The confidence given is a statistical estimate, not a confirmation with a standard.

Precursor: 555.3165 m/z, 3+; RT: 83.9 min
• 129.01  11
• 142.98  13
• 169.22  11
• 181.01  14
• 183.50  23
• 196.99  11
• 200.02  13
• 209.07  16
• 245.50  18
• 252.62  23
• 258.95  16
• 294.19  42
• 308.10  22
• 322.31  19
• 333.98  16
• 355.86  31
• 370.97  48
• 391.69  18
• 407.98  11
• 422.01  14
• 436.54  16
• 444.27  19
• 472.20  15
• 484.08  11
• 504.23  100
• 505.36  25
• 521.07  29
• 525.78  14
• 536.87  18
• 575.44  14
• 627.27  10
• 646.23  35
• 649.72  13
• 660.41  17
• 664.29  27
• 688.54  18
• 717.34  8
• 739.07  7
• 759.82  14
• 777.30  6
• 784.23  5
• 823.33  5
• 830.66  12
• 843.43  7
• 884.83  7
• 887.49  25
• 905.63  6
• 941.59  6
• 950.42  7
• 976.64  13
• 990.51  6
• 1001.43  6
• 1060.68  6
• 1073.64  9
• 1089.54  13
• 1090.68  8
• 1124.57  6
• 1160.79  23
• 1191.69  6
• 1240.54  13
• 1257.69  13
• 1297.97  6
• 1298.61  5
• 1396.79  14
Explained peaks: 294.19 (y2); 664.29 (y5); 777.30 (y6); 905.63 (y7); 976.64 (y8); 1089.54 (y9); 649.72 (y11(2+)); 1396.79 (y12); 575.44 (b6); 688.54 (b7); 887.49 (b9); 444.27 (b9(2+)); 1257.69 (b12); 759.82 (b14(2+)); 129.01 (y1-H2O); 646.23 (y5-H2O); 142.98 (a2); 252.62 (b5(2+) or y4(2+)); 504.23 (y4 or b5); 1160.79 (y10 or b11); 1090.68 (y9 M+1)
Sequence: LGPVHALAQIC[Carbamidomethyl]PLFK
Confidence in the match: very strong
Modifications: carbamidomethylation on C11
Share of listed intensity explained: 44%
Bonds covered: 10 of 14
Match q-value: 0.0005
From protein: Transporter (si:ch211-225b11.1, A0A8M1NER2)
Protein positions: 121-135
Protein's organism: Danio rerio
Observed mass: 1662.928 Da
Order not shown by the fragments: L1-P3, H5-A6, C11-P12

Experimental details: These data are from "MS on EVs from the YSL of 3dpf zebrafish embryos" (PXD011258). Sample species: Danio rerio. Digest: trypsin. Instrument = LTQ Orbitrap; fragmentation = HCD. Fragment tolerance: 0.5 m/z.